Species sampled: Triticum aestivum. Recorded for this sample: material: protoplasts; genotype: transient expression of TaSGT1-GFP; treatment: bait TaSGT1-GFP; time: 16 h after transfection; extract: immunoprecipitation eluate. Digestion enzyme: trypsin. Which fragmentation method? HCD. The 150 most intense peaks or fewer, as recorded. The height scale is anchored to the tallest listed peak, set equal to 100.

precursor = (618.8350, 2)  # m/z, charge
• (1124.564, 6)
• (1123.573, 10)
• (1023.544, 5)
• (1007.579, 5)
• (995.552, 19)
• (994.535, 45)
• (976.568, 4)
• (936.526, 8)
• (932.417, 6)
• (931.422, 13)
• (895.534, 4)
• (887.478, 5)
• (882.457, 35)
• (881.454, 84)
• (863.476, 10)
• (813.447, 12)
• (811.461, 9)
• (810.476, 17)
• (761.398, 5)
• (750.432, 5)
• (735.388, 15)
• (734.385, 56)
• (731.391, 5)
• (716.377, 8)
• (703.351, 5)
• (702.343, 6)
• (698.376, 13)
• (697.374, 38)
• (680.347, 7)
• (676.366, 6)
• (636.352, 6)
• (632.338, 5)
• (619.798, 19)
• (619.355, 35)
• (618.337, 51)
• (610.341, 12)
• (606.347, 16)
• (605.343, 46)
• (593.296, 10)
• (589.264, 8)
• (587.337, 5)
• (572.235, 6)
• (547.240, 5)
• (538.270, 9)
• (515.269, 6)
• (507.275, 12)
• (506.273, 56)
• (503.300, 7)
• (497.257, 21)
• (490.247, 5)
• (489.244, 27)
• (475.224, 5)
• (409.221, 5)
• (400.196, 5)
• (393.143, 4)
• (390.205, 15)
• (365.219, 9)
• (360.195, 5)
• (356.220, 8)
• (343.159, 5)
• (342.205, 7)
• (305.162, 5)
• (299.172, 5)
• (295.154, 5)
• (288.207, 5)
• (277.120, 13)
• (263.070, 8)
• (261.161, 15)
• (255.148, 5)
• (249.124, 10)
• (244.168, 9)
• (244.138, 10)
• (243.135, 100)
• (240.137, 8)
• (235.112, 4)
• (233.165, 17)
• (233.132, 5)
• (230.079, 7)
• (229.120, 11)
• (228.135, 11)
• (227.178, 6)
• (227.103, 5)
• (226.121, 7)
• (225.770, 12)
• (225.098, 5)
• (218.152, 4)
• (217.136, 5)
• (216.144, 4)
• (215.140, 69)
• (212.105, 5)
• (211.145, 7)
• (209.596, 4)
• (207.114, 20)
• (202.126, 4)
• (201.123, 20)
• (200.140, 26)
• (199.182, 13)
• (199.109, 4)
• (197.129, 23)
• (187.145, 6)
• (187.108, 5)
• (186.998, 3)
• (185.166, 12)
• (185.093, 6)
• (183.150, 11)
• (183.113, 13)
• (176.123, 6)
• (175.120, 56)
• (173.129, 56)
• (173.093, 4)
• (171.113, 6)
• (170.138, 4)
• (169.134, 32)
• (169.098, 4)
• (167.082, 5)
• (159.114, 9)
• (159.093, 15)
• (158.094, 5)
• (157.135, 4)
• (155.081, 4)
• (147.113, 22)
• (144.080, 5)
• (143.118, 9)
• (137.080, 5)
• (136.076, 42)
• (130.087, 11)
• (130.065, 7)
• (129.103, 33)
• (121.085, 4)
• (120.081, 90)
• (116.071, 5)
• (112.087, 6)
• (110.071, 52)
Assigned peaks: [(112.087, "imm(R-17)"), (120.081, "imm(F)"), (121.085, "imm(F)+i"), (158.094, "y1-17"), (167.082, "int(PS-18)"), (169.134, "int(VP-28)"), (170.138, "int(VP-28)+i"), (175.120, "y1"), (176.123, "y1+i"), (185.093, "int(PS)"), (197.129, "int(VP)"), (201.123, "int(EV-28)"), (202.126, "int(EV-28)+i"), (215.140, "a2"), (216.144, "a2+i"), (229.120, "int(EV)"), (233.165, "int(IF-28)"), (243.135, "b2"), (244.138, "b2+i"), (249.124, "int(FE-28)"), (261.161, "int(IF)"), (277.120, "int(FE)"), (305.162, "y2-17"), (356.220, "b3"), (390.205, "int(EIF)"), (409.221, "y3"), (489.244, "y4-17"), (490.247, "y4-17+i"), (506.273, "y4"), (507.275, "y4+i"), (587.337, "y5-18"), (605.343, "y5"), (606.347, "y5+i"), (716.377, "y6-18"), (734.385, "y6"), (735.388, "y6+i"), (881.454, "y7"), (882.457, "y7+i"), (994.535, "y8"), (1123.573, "y9")]
First choice: LEIFEVPSFR (high)
Calculated monoisotopic mass: 1235.6550 Da | Share of listed intensity explained: 49% | Neutral mass: 1235.655 Da